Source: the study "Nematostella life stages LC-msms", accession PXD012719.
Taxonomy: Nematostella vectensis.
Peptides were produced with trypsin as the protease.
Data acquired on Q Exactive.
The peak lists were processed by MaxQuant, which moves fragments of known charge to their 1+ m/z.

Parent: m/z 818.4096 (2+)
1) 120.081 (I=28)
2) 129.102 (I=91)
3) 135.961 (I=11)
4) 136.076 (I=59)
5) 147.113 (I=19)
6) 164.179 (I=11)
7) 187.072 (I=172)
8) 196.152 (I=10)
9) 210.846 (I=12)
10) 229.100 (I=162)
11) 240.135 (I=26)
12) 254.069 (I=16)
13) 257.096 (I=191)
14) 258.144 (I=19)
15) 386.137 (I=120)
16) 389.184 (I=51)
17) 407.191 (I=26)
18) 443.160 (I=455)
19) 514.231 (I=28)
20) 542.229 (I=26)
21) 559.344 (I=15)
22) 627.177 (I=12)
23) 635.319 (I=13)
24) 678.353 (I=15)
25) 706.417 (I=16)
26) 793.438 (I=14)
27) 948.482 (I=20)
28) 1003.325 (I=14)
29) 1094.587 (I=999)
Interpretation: C(pyrocam)IEGVPGFSFVLAEK
Match probability: 75%
Observed mass: 1634.805 Da
Peak annotations:
147.113 → y1 +K
559.344 → y5
706.417 → y6 +F
793.438 → y7 +S
1094.587 → y10 +PGF
257.096 → b2 +C(pyrocam)I
386.137 → b3 +E
443.160 → b4 +G
542.229 → b5 +V
129.102 → y1-18
258.144 → y2-18
229.100 → a2
514.231 → a5
187.072 → internal EG
389.184 → internal PGFS
635.319 → internal PGFSFV
120.081 → immonium F